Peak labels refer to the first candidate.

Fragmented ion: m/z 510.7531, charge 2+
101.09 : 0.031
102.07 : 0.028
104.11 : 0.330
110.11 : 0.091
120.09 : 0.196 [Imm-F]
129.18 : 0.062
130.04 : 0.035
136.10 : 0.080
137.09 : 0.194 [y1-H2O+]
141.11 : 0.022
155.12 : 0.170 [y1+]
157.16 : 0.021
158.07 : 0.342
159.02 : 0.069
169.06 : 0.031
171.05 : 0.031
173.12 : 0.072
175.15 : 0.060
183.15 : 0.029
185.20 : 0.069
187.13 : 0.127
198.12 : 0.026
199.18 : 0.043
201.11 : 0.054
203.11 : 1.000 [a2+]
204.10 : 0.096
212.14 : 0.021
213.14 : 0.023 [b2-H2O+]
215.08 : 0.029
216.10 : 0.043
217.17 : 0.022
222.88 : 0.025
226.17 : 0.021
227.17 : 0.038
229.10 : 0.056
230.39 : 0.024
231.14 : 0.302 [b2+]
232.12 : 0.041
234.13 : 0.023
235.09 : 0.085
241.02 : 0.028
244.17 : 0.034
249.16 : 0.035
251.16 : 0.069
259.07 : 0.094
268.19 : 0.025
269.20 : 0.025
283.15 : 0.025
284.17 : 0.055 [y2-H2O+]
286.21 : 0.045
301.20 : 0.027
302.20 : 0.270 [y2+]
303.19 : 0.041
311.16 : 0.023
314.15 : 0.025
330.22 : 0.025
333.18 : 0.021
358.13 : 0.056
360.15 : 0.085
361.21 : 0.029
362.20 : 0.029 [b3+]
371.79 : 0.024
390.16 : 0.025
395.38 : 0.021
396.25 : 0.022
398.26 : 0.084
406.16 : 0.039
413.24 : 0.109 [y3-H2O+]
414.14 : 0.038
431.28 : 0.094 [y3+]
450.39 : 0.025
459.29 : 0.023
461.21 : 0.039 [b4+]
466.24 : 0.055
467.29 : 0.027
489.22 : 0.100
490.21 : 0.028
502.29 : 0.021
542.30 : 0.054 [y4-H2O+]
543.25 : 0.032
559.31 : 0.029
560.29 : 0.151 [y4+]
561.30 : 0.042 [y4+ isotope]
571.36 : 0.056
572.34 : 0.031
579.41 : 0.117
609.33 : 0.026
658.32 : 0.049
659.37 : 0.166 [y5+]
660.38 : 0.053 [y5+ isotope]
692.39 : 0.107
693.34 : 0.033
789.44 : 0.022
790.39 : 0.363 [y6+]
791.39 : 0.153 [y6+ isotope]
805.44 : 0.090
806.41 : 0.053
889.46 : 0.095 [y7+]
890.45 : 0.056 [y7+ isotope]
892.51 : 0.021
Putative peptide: MVMVEEFK[Label:13C(6)15N(2)] (very strong)
Modifications: a heavy SILAC label on K8; Explained intensity: 47%; Backbone bonds with an ion: 7 of 7; From protein: Poly(A) polymerase alpha (PAPOLA, P51003); Residues: 335-342; Neutral mass: 1019.492 Da

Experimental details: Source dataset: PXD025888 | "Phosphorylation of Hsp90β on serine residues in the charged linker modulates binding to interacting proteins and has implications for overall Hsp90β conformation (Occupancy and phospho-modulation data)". Sample from Homo sapiens. Acquisition was done on Orbitrap Fusion. The fragment scans are low resolution (about ±0.5 m/z).